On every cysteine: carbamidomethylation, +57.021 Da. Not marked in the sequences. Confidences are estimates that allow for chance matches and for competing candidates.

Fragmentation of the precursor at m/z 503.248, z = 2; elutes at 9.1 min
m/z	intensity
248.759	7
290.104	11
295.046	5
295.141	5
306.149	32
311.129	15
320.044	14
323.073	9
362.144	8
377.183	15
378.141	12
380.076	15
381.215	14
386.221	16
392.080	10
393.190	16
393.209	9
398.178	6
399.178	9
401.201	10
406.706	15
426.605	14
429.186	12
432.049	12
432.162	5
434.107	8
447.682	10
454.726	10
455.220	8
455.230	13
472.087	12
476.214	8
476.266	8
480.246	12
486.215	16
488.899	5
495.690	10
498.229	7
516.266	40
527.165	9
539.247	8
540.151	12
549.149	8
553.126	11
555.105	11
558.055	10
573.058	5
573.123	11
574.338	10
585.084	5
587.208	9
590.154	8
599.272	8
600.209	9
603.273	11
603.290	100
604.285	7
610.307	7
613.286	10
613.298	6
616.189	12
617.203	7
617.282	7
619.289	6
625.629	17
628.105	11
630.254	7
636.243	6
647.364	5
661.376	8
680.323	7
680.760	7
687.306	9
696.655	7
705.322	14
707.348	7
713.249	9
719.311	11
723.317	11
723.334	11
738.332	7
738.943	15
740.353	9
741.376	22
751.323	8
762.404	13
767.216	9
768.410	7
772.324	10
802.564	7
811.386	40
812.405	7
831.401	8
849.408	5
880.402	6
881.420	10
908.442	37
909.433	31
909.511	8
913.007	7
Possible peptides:
1) PPAHSGFHR: 0.99
Modifications: none
Cleavages seen: 6 of 8
Observed mass: 1004.481 Da
Peptide ends: one end was not made by the enzyme
Identified fragments:
| m/z | ion |
|---|---|
| 429.186 | internal HSGF |
| 454.726 | y8++ |
| 516.266 | y4 |
| 603.290 | y5 |
| 723.334 | y6-NH3 |
| 740.353 | y6 |
| 811.386 | y7 |
| 831.401 | b8 |
| 908.442 | y8 |

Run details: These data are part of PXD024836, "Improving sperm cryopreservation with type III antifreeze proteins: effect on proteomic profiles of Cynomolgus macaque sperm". Protein cleavage by trypsin. The spectra were recorded on timsTOF Pro.